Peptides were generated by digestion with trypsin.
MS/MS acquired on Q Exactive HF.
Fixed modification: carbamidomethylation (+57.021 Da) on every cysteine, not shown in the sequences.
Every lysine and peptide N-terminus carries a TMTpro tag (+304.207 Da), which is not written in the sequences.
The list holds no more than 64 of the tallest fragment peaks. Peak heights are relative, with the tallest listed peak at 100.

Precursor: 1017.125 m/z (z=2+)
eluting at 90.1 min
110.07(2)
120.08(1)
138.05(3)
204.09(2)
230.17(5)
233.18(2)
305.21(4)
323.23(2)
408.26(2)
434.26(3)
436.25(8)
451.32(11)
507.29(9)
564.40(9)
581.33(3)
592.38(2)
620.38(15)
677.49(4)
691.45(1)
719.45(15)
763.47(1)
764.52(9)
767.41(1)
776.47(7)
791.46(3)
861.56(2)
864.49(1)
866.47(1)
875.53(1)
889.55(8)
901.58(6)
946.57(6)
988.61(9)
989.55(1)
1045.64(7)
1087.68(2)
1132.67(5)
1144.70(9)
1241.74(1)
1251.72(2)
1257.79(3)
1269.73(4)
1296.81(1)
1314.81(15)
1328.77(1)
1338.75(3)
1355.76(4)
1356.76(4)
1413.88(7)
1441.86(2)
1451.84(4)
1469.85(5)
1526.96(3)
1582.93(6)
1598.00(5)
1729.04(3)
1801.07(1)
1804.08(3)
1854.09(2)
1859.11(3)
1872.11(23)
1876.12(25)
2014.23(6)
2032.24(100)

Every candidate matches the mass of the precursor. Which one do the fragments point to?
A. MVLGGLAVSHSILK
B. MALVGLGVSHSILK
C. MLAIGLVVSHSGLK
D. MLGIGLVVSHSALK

Answer: B

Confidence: secure
Peak annotations:
* 451.32 = y1
* 564.40 = y2
* 677.49 = y3
* 764.52 = y4
* 901.58 = y5
* 988.61 = y6
* 1087.68 = y7
* 1144.70 = y8
* 1257.79 = y9
* 1314.81 = y10
* 1413.88 = y11
* 1526.96 = y12
* 1598.00 = y13
* 436.25 = b1
* 507.29 = b2
* 620.38 = b3
* 719.45 = b4
* 776.47 = b5
* 889.55 = b6
* 946.57 = b7
* 1045.64 = b8
* 1132.67 = b9
* 1269.73 = b10
* 1356.76 = b11
* 1469.85 = b12
* 1582.93 = b13
* 1296.81 = y10-18
* 1251.72 = b10-18
* 1338.75 = b11-18
* 1451.84 = b12-18
* 408.26 = a1
* 592.38 = a3
* 691.45 = a4
* 861.56 = a6
* 1241.74 = a10
* 1328.77 = a11
* 1441.86 = a12
* 110.07 = imm. H
* 305.21 = whole tag